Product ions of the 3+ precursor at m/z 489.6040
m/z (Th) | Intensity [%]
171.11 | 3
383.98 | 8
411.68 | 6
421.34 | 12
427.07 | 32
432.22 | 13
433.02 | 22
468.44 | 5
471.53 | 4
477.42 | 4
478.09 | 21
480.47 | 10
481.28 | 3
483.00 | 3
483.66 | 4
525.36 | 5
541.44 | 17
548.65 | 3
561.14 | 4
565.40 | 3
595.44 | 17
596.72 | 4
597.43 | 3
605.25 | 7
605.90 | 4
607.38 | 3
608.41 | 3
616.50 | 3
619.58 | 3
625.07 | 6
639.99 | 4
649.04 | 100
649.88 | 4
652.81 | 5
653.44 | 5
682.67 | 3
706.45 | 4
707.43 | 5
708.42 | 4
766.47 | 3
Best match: GLSQVTDAGIGHLAK [0.99]
Modifications: none | Intensity explained: 55% | Bond coverage: 4 of 14 | Order not shown by the fragments: G1-L2, S3-Q4, V5-D7, A8-I10, G11-K15
Ions assigned:
| m/z | ion |
|---|---|
| 649.04 | y13^2 |
| 427.07 | y13-H2O^3 |
| 433.02 | y13^3 or y9-NH3^2 |
| 541.44 | y11^2 |
| 432.22 | y9-H2O^2 |
| 383.98 | y8^2 |
| 525.36 | y5 |
| 766.47 | y8 |
| 171.11 | b2 |

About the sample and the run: Taxon: Magallana gigas. The study asks how hypoxia-reoxygenation stress changes mitochondrial function and the mitochondrial proteome and phosphoproteome of the hypoxia-tolerant Pacific oyster. Gill mitochondria from oysters exposed to normoxia (control), 24 h hypoxia, or hypoxia followed by 1 h reoxygenation were analysed. Total mitochondrial proteome (n=3 per condition) and phosphoprotein-enriched fractions (n=5 per condition) were measured. Sample conditions: material: gill mitochondria; extract: phosphoprotein-enriched mitochondrial proteins. Digestion of the proteins employed trypsin. Fragment tolerance: 0.5 m/z.